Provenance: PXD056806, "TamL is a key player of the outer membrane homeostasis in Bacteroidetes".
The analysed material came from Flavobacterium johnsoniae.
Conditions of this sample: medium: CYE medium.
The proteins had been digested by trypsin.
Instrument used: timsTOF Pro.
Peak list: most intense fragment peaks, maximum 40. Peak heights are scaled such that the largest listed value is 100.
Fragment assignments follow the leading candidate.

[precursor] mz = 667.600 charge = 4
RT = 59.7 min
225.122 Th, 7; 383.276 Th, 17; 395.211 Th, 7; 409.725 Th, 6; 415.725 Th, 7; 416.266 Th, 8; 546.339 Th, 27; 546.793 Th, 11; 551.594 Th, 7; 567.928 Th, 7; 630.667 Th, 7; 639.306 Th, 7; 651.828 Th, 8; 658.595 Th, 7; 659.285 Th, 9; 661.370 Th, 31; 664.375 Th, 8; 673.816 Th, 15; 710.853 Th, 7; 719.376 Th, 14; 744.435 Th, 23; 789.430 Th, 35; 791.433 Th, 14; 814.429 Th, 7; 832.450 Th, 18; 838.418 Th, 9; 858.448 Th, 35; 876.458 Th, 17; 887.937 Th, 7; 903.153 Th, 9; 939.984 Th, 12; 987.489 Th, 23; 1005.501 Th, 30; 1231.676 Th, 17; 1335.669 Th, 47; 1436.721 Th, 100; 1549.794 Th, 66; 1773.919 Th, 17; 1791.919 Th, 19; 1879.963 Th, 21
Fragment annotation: 383.276 is b3, 395.211 is b6++, 416.266 is y3, 546.339 is b4, 546.793 is y9++, 661.370 is b5, 744.435 is y6, 789.430 is b6, 858.448 is b7-H2O, 876.458 is b7, 887.937 is y15-NH3++, 939.984 is y16++, 987.489 is b8-H2O, 1005.501 is b8, 1231.676 is b10, 1335.669 is y11, 1436.721 is y12, 1549.794 is y13, 1773.919 is y15-H2O, 1791.919 is y15
Call: RLIYDQSELITNEANYKEAIQR (confident, 99%)
PTMs: none
Chemical formula: C116H187N33O39
Theoretical neutral mass: 2666.3664 Da
Explained intensity: 74%
Protein: Starch-binding associating with outer membrane (SAMN05444388_12127, A0A1M5VYZ5)
Location: 469-490
Order not shown by the fragments: R1-I3, N12-E13, A14-Y16, K17-A19, I20-R22